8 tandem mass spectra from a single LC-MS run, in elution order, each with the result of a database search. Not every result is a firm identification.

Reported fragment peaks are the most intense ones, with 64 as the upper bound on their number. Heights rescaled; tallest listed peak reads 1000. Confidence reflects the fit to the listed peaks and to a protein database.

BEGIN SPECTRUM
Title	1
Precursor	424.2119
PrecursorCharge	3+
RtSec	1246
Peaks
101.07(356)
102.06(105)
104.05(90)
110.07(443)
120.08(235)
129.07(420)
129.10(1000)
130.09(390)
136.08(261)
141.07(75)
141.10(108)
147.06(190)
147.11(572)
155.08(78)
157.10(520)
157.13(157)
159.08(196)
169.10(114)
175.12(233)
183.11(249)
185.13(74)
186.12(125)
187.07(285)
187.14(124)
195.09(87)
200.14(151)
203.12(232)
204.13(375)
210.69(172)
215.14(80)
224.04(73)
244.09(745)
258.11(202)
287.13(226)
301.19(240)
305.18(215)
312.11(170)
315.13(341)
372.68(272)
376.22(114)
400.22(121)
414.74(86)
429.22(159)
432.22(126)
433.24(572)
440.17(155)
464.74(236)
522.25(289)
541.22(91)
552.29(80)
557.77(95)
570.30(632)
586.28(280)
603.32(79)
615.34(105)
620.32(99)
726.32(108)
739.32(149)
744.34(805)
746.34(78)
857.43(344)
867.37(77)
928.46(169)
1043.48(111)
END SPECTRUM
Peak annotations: 147.11 (y1+), 204.13 (y2+), 305.18 (y3+), 376.22 (y4+), 433.24 (y5+), 570.30 (y6+), 744.34 (y7+), 372.68 (y7++), 857.43 (y8+), 429.22 (y8++), 928.46 (y9+), 464.74 (y9++), 1043.48 (y10+), 522.25 (y10++), 557.77 (y11++), 586.28 (y12++), 157.10 (b2+), 130.09 (y1-NH3+), 186.12 (y2-H2O+), 552.29 (y6-H2O+), 129.10 (a2+), 200.14 (a3+), 101.07 (int. GA-CO), 129.07 (int. GA), 141.07 (int. TG-H2O), 157.13 (int. AL-CO), 159.08 (int. TG), 185.13 (int. AL), 187.07 (int. AD), 195.09 (int. HG), 244.09 (int. GAD), 258.11 (int. ADA), 287.13 (int. GATG), 312.11 (int. C[+71.0371]H), 315.13 (int. GADA), 440.17 (int. C[+71.0371]HGA), 110.07 (imm H)
Top candidate: VGADALC[+71.0371]HGATGK, 0.90

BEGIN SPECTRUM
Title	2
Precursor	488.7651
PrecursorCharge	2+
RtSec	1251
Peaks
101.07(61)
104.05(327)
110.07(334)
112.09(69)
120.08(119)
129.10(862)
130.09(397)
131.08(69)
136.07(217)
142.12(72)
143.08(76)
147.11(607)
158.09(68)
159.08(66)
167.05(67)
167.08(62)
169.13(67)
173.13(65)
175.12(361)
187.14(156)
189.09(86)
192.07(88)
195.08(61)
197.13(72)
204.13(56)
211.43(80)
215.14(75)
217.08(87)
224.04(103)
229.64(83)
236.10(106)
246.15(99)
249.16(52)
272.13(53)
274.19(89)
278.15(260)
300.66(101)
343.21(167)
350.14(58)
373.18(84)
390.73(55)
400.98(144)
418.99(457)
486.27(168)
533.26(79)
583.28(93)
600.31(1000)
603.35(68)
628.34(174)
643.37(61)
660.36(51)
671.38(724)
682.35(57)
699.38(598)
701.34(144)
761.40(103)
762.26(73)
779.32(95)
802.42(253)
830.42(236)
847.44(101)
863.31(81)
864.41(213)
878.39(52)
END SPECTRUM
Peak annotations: 147.11 (y1+), 278.15 (y2+), 272.13 (b2+), 373.18 (b3+), 486.27 (b4+), 600.31 (b5+), 300.66 (b5++), 699.38 (b6+), 830.42 (b7+), 129.10 (y1-H2O+), 130.09 (y1-NH3+), 583.28 (b5-NH3+), 682.35 (b6-NH3+), 671.38 (a6+), 802.42 (a7+), 104.05 (imm M), 112.09 (imm R-NH3)
Top candidate: RDTINVMK, 0.99
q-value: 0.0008 | Order not fixed by the main ion series: R1-D2

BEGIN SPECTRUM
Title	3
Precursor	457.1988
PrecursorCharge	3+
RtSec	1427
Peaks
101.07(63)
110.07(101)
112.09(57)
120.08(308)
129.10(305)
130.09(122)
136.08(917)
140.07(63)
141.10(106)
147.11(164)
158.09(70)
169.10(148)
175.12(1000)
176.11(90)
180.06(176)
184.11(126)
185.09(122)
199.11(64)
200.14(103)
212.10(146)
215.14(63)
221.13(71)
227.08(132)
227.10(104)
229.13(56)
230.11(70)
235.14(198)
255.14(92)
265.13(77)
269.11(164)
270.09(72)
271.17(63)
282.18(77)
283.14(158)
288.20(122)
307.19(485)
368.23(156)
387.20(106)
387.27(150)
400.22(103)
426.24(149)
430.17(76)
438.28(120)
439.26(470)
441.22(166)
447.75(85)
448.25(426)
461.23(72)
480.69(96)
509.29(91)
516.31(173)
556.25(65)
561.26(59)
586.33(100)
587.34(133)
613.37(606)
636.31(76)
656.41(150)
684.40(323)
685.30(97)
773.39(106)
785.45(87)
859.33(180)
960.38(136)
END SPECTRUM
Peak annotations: 175.12 (y1+), 441.22 (y3+), 556.25 (y4+), 859.33 (y6+), 430.17 (y6++), 960.38 (y7+), 480.69 (y7++), 685.30 (b5+), 158.09 (y1-NH3+), 235.14 (a2+), 110.07 (imm H), 112.09 (imm R-NH3), 120.08 (imm F), 136.08 (imm Y)
Top candidate: VYFTC[+71.0371]EDHER, 0.90

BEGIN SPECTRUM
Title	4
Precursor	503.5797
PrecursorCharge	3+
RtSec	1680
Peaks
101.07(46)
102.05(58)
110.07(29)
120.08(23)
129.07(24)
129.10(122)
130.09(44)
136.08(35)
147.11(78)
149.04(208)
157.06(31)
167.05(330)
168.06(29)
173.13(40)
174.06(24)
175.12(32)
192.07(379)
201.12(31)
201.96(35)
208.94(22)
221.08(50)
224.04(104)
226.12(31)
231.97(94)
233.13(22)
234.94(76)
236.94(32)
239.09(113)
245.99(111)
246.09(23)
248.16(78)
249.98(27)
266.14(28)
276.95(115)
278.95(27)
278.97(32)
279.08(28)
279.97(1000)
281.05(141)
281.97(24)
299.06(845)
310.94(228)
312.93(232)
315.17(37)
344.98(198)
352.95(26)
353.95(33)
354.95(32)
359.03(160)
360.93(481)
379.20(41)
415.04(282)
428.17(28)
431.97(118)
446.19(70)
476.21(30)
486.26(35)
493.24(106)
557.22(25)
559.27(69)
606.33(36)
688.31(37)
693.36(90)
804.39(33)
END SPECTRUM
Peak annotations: 147.11 (y1+), 248.16 (y2+), 379.20 (y3+), 493.24 (y4+), 606.33 (y5+), 693.36 (y6+), 446.19 (b4+), 559.27 (b5+), 688.31 (b6+), 129.10 (y1-H2O+), 130.09 (y1-NH3+), 476.21 (y4-NH3+), 804.39 (y7-NH3+), 428.17 (b4-H2O+), 101.07 (imm Q), 102.05 (imm E)
Top candidate: SDKDLEQSINMTK, 0.90
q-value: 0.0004 | Order not fixed by the main ion series: S1-D4

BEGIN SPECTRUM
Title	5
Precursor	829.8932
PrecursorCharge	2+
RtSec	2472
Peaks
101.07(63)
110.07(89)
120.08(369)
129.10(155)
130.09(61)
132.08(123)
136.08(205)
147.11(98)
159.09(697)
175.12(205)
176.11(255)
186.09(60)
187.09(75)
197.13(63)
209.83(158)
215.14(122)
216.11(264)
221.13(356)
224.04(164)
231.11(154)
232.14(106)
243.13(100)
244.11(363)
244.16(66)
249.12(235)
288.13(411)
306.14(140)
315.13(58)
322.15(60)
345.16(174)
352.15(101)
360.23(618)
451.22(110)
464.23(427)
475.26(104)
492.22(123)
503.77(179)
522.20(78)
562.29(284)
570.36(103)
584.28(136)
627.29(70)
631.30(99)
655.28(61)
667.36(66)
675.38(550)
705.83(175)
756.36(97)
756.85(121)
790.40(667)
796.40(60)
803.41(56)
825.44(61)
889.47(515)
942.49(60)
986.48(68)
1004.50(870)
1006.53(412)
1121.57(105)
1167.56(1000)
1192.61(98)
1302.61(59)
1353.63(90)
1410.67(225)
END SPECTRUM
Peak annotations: 175.12 (y1+), 232.14 (y2+), 360.23 (y3+), 475.26 (y4+), 562.29 (y5+), 675.38 (y6+), 790.40 (y7+), 889.47 (y8+), 1004.50 (y9+), 1167.56 (y10+), 584.28 (y10++), 1353.63 (y11+), 1410.67 (y12+), 705.83 (y12++), 756.36 (y13++), 249.12 (b2+), 306.14 (b3+), 492.22 (b4+), 655.28 (b5+), 231.11 (b2-H2O+), 288.13 (b3-H2O+), 221.13 (a2+), 464.23 (a4+), 627.29 (a5+), 216.11 (int. GW-CO), 244.11 (int. GW), 345.16 (int. TGW), 522.20 (int. GWYD), 120.08 (imm F), 136.08 (imm Y), 159.09 (imm W)
Top candidate: FTGWYDVDLSDKGR, 0.99
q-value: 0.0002 | Order not fixed by the main ion series: none

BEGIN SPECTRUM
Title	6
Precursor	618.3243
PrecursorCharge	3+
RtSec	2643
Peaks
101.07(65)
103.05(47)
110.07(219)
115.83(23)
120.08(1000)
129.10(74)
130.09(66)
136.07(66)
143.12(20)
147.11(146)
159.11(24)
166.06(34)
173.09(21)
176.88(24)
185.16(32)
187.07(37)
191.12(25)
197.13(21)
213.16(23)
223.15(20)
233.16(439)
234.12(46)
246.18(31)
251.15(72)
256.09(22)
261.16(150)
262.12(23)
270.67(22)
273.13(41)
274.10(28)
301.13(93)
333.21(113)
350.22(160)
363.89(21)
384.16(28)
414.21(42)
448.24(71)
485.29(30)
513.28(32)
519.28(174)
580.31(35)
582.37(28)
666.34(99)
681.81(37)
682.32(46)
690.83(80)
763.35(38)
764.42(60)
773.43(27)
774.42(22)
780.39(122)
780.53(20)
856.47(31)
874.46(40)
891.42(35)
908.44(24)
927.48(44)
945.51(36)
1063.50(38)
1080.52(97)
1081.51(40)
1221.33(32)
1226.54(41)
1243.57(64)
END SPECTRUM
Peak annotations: 147.11 (y1+), 246.18 (y2+), 333.21 (y3+), 448.24 (y4+), 519.28 (y5+), 666.34 (y6+), 780.39 (y7+), 908.44 (y8+), 1080.52 (y10+), 690.83 (y12++), 261.16 (b2+), 773.43 (b6+), 874.46 (b7+), 945.51 (b8+), 129.10 (y1-H2O+), 130.09 (y1-NH3+), 763.35 (y7-NH3+), 891.42 (y8-NH3+), 1063.50 (y10-NH3+), 681.81 (y12-H2O++), 682.32 (y12-NH3++), 856.47 (b7-H2O+), 233.16 (a2+), 185.16 (int. LV-CO), 187.07 (int. AD), 213.16 (int. LV), 223.15 (int. LH-CO), 234.12 (int. NF-CO), 251.15 (int. LH), 256.09 (int. ADS-H2O), 262.12 (int. NF), 273.13 (int. HY-CO), 274.10 (int. ADS), 301.13 (int. HY), 350.22 (int. VLH), 414.21 (int. LHY), 513.28 (int. VLHY), 101.07 (imm Q), 110.07 (imm H), 120.08 (imm F), 136.07 (imm Y)
Top candidate: FLVLHYTAQNFADSVK, 0.99
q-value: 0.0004 | Order not fixed by the main ion series: F1-L2, V3-L4, H5-Y6

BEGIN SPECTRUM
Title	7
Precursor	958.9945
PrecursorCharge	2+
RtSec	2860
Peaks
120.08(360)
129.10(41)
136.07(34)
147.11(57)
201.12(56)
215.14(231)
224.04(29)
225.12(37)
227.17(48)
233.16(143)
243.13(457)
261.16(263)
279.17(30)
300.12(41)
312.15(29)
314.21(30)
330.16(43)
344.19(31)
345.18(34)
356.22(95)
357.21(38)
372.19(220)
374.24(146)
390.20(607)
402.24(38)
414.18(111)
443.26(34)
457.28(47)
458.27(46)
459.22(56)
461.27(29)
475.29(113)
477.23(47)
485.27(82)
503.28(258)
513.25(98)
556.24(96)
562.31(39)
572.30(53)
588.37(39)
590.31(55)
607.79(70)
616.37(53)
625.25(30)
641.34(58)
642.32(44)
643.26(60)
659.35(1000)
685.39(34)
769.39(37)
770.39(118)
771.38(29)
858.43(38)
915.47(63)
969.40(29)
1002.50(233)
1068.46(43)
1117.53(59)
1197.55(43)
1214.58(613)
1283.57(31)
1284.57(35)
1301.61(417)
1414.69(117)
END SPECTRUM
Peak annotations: 147.11 (y1+), 374.24 (y3+), 659.35 (y6+), 1117.53 (y11+), 1214.58 (y12+), 607.79 (y12++), 1301.61 (y13+), 1414.69 (y14+), 243.13 (b2+), 390.20 (b3+), 503.28 (b4+), 616.37 (b5+), 129.10 (y1-H2O+), 357.21 (y3-NH3+), 642.32 (y6-NH3+), 770.39 (y7-NH3+), 1197.55 (y12-NH3+), 1284.57 (y13-NH3+), 225.12 (b2-H2O+), 372.19 (b3-H2O+), 485.27 (b4-H2O+), 685.39 (b6-H2O+), 215.14 (a2+), 475.29 (a4+), 201.12 (int. LS), 227.17 (int. LL), 233.16 (int. IF-CO), 261.16 (int. IF), 300.12 (int. SPD), 314.21 (int. LLS), 414.18 (int. QPGM), 461.27 (int. FLLS), 513.25 (int. PGMQV), 556.24 (int. PDSGAQ), 120.08 (imm F)
Top candidate: EIFLLSPDSGAQPGMQVK, 0.99
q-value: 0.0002 | Order not fixed by the main ion series: E1-I2, D8-Q12, P13-M15, Q16-V17

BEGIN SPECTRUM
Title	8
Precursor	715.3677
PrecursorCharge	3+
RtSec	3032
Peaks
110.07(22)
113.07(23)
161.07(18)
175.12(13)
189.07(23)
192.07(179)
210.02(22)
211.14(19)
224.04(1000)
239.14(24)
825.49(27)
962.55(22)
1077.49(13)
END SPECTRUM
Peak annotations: 175.12 (y1+), 825.49 (y8+), 962.55 (y9+), 189.07 (b2+), 161.07 (a2+), 110.07 (imm H)
Top candidate: GMAESVEHEIVHGLQALPAR, 0.60

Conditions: Protease: trypsin. What were the spectra measured on? Q Exactive HF.